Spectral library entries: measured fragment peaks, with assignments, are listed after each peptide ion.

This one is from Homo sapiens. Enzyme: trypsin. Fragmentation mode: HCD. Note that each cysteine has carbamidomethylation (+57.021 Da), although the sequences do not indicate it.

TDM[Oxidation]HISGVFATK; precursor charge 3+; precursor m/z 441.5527
110.072/19 <immonium H>
120.081/43 <immonium F>
129.103/28 <y1-H2O>
130.086/15 <y1-NH3>
136.076/8
147.113/23 <y1>
166.087/7
171.076/14
171.149/41
189.087/8 <a2>
199.144/12
217.082/9 <b2>
219.113/7 <FA internal>
221.104/9
233.636/8 <y4^2>
248.161/28 <y2>
285.101/7 <M[Oxidation]H internal>
314.171/9
315.158/8
319.197/22 <y3>
329.192/16
359.204/7
458.237/15
466.267/41 <y4>
473.182/12 <a4>
480.270/21 <y9^2>
485.217/7 <M[Oxidation]HIS internal>
501.179/14 <b4>
553.786/13 <y10^2>
571.319/21
579.303/15 <y11-CH4SO^2>
603.349/8
611.304/18 <y11^2>
622.354/20 <y6>
635.356/13
686.346/100
709.389/47 <y7>
785.415/18
822.465/17 <y8>
839.379/7 <b8-H2O>
Estimated confidence: 0.99

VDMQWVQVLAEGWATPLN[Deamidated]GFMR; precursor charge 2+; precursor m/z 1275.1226
175.119/11 <y1>
228.134/6 <VQ internal>
260.106/17 <MQ internal>
286.155/7 <WV internal>
306.159/6 <y2>
363.169/7
375.133/19 <DMQ internal>
397.187/8
414.213/17 <QWV internal>
446.185/10 <MQW internal>
474.200/18 <b4>
510.250/100 <y4>
513.282/7 <WVQV internal>
545.252/7 <MQWV internal>
561.213/20 <DMQW internal>
615.259/7
625.276/40 <y5>
632.286/11 <a5>
660.281/43 <b5>
759.349/26 <b6>
788.335/6
817.403/8
818.395/7
834.425/7
835.413/96 <y7>
870.382/7 <b7-NH3>
887.406/25 <b7>
936.461/40 <y8>
986.475/22 <b8>
1000.492/7
1007.498/34 <y9>
1099.560/9 <b9>
1193.578/15 <y10>
1250.600/44 <y11>
1379.642/23 <y12>
1450.680/34 <y13>
1563.764/30 <y14>
1662.834/12 <y15>
1773.869/6 <y16-NH3>
1790.890/12 <y16>
Estimated confidence: 0.99

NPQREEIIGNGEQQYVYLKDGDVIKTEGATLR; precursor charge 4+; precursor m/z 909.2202
129.102/68
136.076/21 <immonium Y>
175.119/29 <y1>
240.097/15
263.139/25 <YV internal>
341.109/16
426.201/16 <YVY internal>
438.250/18 <y8^2>
438.752/19 <y8^2 isotope>
515.245/15
517.308/55 <y5>
646.351/38 <y6>
747.398/100 <y7>
751.909/37 <y14^2>
754.346/63 <b6>
791.386/17
797.380/14 <b14^2>
808.456/31 <y15^2>
850.408/20 <b7-NH3>
867.430/76 <b7>
875.493/71 <y8>
889.985/61 <y16^2>
905.208/19
939.519/50 <y17^2>
980.513/70 <b8>
988.577/29 <y9>
1021.051/43 <y18^2>
1037.528/31 <b9>
1076.563/19 <y19-NH3^2>
1085.081/22 <y19^2>
1087.642/19 <y10>
1149.600/19
1151.574/17 <b10>
1208.590/15 <b11>
1259.691/30 <y12>
1327.677/20 <y24^2>
1337.642/45 <b12>
1374.722/49 <y13>
1465.688/15 <b13>
1502.814/26 <y14>
Estimated confidence: 0.99